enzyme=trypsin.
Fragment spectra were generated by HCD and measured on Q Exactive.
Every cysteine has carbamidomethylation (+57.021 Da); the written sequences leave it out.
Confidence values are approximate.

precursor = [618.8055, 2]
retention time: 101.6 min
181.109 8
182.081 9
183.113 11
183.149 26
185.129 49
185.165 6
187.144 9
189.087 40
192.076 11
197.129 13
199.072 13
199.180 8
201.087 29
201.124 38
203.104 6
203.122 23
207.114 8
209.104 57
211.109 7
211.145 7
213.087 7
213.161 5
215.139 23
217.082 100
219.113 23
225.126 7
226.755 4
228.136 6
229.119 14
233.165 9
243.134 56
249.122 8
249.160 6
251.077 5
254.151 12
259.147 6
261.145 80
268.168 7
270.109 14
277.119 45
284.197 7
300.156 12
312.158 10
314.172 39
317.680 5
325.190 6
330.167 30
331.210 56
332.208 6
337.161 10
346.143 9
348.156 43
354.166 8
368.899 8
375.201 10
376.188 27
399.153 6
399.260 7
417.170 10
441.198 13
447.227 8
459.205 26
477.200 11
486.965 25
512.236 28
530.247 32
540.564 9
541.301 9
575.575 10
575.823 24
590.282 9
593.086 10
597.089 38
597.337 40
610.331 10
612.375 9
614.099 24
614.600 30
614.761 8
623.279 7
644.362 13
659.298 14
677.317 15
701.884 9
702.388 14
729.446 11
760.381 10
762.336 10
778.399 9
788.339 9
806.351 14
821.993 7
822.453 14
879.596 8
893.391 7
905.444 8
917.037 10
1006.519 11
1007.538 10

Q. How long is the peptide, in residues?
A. 11 amino acid residues.

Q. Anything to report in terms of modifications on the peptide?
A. No, there is none to report.

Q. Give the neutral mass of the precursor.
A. The expression (m/z − 1.00728) × 2 evaluates to 1235.596 Da.

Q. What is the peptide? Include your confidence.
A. SELEAFEVALE
Confidence: 99%

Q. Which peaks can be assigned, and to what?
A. a2 189.09; b2-H2O 199.07; b2 217.08; y2-H2O 243.13; y2 261.15; internal VAL 284.20; internal EVA 300.16; b3-H2O 312.16; y3-H2O 314.17; b3 330.17; internal EAF 348.16; internal FEV 376.19; b4-H2O 441.20; internal AFEV 447.23; b4 459.21; internal EAFE 477.20; b5-H2O 512.24; b5 530.25; b6-H2O 659.30; b6 677.32; y7-H2O 760.38; y7 778.40; b7-H2O 788.34; b7 806.35

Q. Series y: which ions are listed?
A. y2 and y7.

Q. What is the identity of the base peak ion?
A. The m/z 217.082 peak is b2, meaning the first 2 residues (SE), charge 1+.

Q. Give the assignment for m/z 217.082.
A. m/z 217.082 is due to b2, that is, the first 2 residues (SE), charge 1+.

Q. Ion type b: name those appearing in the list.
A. b2, b3, b4, b5, b6 and b7.